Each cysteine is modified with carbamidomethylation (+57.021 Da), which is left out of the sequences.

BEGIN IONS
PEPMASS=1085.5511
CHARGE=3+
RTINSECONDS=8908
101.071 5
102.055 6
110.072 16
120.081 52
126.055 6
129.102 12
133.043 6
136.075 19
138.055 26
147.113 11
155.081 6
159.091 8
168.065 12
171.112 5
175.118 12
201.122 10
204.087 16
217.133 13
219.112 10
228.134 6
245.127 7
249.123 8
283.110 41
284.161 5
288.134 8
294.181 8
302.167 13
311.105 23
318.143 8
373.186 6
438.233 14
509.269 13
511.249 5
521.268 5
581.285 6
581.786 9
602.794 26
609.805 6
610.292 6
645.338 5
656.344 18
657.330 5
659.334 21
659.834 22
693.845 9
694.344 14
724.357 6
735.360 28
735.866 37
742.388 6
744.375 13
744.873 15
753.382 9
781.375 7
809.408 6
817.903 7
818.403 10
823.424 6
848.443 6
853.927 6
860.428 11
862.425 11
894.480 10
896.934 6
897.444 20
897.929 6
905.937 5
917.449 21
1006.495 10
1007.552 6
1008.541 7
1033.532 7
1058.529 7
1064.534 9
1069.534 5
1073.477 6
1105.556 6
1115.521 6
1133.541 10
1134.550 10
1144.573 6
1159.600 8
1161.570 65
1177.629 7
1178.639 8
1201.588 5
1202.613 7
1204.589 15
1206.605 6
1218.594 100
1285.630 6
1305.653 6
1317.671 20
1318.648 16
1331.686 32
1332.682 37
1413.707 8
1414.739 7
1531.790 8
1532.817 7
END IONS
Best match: M[+15.9949]YPFQIHSIALSTFASLIGPFGGFFASGFK (99%)
Modifications: oxidation on M1
Elemental formula: C158H224N34O39S
Precursor mass error: +0.1 ppm
Explained intensity: 64%
Cleavages seen: 17 of 29
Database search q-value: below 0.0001
Source protein: Phosphatidate cytidylyltransferase 2 (Cds2, Q99L43)
Location: 331-360
Species: Mus musculus
Order not fixed by the main ion series: M1-Y2, P3-I9, S12-T13, F14-A15, P20-F21, G23-F24, S27-G28
Fragment assignments: immonium Q = 101.071, immonium H = 110.072, immonium F = 120.081, y1-H2O = 129.102, immonium Y = 136.075, y1 = 147.113, int(GP) = 155.081, int(IG) = 171.112, int(SI) = 201.122, int(PF-CO) = 217.133, int(FA) = 219.112, int(PF) = 245.127, int(TF) = 249.123, a2 = 283.110, y2 = 294.181, b2 = 311.105, int(PFQ) = 373.186, y4 = 438.233, y5 = 509.269, y11++ = 581.285, b10++ = 602.794, y12++ = 609.805, y6 = 656.344, y13-H2O++ = 657.330, b11++ = 659.334, b11++ iso1 = 659.834, b12-H2O++ = 693.845, b12-NH3++ = 694.344, b13-H2O++ = 744.375, b13-H2O++ iso1 = 744.873, b13++ = 753.382, b14-H2O++ = 817.903, b14-NH3++ = 818.403, y8 = 860.428, b15++ = 862.425, b16-H2O++ = 896.934, b16++ = 905.937, y9 = 917.449, b9-H2O = 1115.521, b9 = 1133.541, b9 iso1 = 1134.550, y11 = 1161.570, b10 = 1204.589, y12 = 1218.594, b11 = 1317.671, y13 = 1331.686, y13 iso1 = 1332.682, y15 = 1531.790

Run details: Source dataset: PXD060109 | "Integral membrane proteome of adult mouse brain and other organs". The sample was sourced from Mus musculus. Experimental condition: genotype: wild type; material: lung; extract: integral membrane fraction (carbonate-extracted); time: adult. Enzyme used for proteolysis: trypsin.